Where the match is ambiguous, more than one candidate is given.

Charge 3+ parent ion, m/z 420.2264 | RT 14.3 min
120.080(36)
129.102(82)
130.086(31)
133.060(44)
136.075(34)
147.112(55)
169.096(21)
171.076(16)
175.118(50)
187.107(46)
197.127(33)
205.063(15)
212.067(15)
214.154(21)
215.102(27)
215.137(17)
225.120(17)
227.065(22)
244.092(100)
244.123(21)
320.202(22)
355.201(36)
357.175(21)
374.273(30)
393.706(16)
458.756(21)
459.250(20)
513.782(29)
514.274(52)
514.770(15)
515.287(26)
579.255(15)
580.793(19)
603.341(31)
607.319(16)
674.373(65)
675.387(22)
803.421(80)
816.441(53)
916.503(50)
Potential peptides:
* VDQLEANDKVK 99%
Mods: none | Formula: C53H91N15O20 | Precursor error: +0.7 ppm | Matched intensity: 46% | Backbone bonds with an ion: 7 of 10 | Protein's organism: Caenorhabditis elegans | Order not fixed by the main ion series: V1-D2, N7-D8, K9-V10
Matched peaks:
120.080(36) ?
129.102(82) y1-H2O+
130.086(31) y1-NH3+
133.060(44) ?
136.075(34) ?
147.112(55) y1+
169.096(21) ?
171.076(16) ?
175.118(50) ?
187.107(46) a2+
197.127(33) ?
205.063(15) ?
212.067(15) ?
214.154(21) ?
215.102(27) b2+
215.137(17) ?
225.120(17) ?
227.065(22) ?
244.092(100) ?
244.123(21) ?
320.202(22) ?
355.201(36) ?
357.175(21) int(DQL)
374.273(30) y3+
393.706(16) ?
458.756(21) y8++
459.250(20) ?
513.782(29) y9-H2O++
514.274(52) y9-NH3++
514.770(15) ?
515.287(26) ?
579.255(15) ?
580.793(19) ?
603.341(31) y5+
607.319(16) ?
674.373(65) y6+
675.387(22) ?
803.421(80) y7+
816.441(53) ?
916.503(50) y8+

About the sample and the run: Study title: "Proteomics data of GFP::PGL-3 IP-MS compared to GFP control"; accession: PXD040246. organism=Caenorhabditis elegans. Proteins were proteolysed with trypsin. The instrument in this experiment was Orbitrap Exploris 480; ions were fragmented by HCD.